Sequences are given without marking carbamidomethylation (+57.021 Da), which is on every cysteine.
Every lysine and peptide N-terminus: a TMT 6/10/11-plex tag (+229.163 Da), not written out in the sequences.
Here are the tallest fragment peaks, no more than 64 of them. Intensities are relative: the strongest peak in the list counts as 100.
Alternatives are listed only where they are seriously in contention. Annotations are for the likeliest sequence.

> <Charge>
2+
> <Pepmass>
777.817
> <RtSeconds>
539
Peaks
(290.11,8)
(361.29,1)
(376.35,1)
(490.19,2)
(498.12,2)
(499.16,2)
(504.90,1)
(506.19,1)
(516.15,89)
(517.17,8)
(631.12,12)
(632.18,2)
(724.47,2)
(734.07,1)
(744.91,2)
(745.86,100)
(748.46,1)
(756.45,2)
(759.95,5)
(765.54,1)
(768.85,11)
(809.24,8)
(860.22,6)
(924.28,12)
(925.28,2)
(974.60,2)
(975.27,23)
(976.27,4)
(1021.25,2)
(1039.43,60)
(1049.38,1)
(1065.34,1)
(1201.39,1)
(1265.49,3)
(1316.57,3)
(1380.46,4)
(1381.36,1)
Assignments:
y2 290.11
b2 490.19
y4-NH3 499.16
y4 516.15
y4 isotope 517.17
y5 631.12
y5 isotope 632.18
precursor-H2O++ 768.85
b5 809.24
b6 924.28
b6 isotope 925.28
b7 1039.43
b9 1265.49
b10 1380.46
b10 isotope 1381.36
Assignment: MEGM[Oxidation]DDDPEDR
Certainty: 0.80
Runners-up: M[Oxidation]EGMDDDPEDR (0.15)
Protein match: Tight junction protein 2 (TJP2, Q9UDY2)
Residues: 890-900
Precursor neutral mass: 1553.619 Da

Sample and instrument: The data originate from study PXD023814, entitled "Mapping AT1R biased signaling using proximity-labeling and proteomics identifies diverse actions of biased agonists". The specimen is from Homo sapiens. Sample details: material: cells (streptavidin-enriched proximity-labeled proteins); genotype: doxycycline-inducible AT1R-APEX overexpression; extract: biotin-streptavidin enrichment; method: TMT multiplexed labeling, Orbitrap. For digestion, trypsin was used. Peptide fragmentation: CID. Low-resolution MS/MS; allow 0.5 m/z on fragment masses.